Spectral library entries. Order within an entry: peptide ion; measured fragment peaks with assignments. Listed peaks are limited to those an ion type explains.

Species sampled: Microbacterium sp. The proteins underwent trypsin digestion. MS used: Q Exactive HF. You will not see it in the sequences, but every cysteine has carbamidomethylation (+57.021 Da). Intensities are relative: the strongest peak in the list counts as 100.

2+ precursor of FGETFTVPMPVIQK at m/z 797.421
pico m/z 120.081, int. 27 [imm(F)]
pico m/z 129.102, int. 5 [y1-18]
pico m/z 187.072, int. 5 [internal GE]
pico m/z 205.098, int. 8 [b2]
pico m/z 249.123, int. 10 [internal TF]
pico m/z 258.145, int. 7 [y2-17]
pico m/z 275.170, int. 6 [y2]
pico m/z 310.213, int. 16 [internal PVI]
pico m/z 334.139, int. 10 [b3]
pico m/z 388.256, int. 7 [y3]
pico m/z 417.178, int. 7 [b4-18]
pico m/z 425.220, int. 7 [internal VPMP]
pico m/z 435.191, int. 5 [b4]
pico m/z 538.301, int. 6 [internal PMPVI]
pico m/z 584.377, int. 57 [y5]
pico m/z 665.295, int. 10 [b6-18]
pico m/z 812.468, int. 100 [y7]
pico m/z 911.534, int. 9 [y8]
pico m/z 1012.579, int. 24 [y9]
Est. probability: 0.99

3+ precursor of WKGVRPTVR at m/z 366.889
pico m/z 84.081, int. 21 [imm(K-17)]
pico m/z 112.087, int. 7 [imm(R-17)]
pico m/z 129.102, int. 55 [internal GV-28]
pico m/z 157.097, int. 4 [internal GV]
pico m/z 158.093, int. 7 [b2^2+]
pico m/z 159.092, int. 100 [imm(W)]
pico m/z 175.119, int. 41 [y1]
pico m/z 298.155, int. 13 [b2-17]
pico m/z 313.198, int. 4 [internal GVR]
pico m/z 364.233, int. 3 [y6^2+]
pico m/z 392.742, int. 74 [y7^2+]
pico m/z 448.279, int. 4 [y8-17^2+]
pico m/z 456.789, int. 50 [y8^2+]
pico m/z 472.288, int. 25 [y4]
pico m/z 611.367, int. 8 [y5-17]
pico m/z 767.452, int. 4 [y7-17]
Est. probability: 0.99

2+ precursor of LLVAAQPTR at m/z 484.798
pico m/z 70.066, int. 7 [imm(P)]
pico m/z 72.081, int. 14 [imm(V)]
pico m/z 74.061, int. 3 [imm(T)]
pico m/z 86.097, int. 91 [imm(L/I)]
pico m/z 101.071, int. 7 [imm(Q)]
pico m/z 143.118, int. 10 [internal VA-28]
pico m/z 171.112, int. 12 [internal VA]
pico m/z 175.118, int. 18 [y1]
pico m/z 185.165, int. 9 [internal LV-28]
pico m/z 199.180, int. 97 [a2]
pico m/z 200.104, int. 3 [internal AQ]
pico m/z 213.159, int. 4 [internal LV]
pico m/z 227.175, int. 73 [b2]
pico m/z 242.150, int. 3 [internal VAA]
pico m/z 326.244, int. 11 [b3]
pico m/z 356.192, int. 13 [y3-17]
pico m/z 373.220, int. 24 [y3]
pico m/z 501.278, int. 11 [y4]
pico m/z 572.315, int. 39 [y5]
pico m/z 643.352, int. 91 [y6]
pico m/z 742.420, int. 100 [y7]
pico m/z 855.501, int. 8 [y8]
Est. probability: 0.99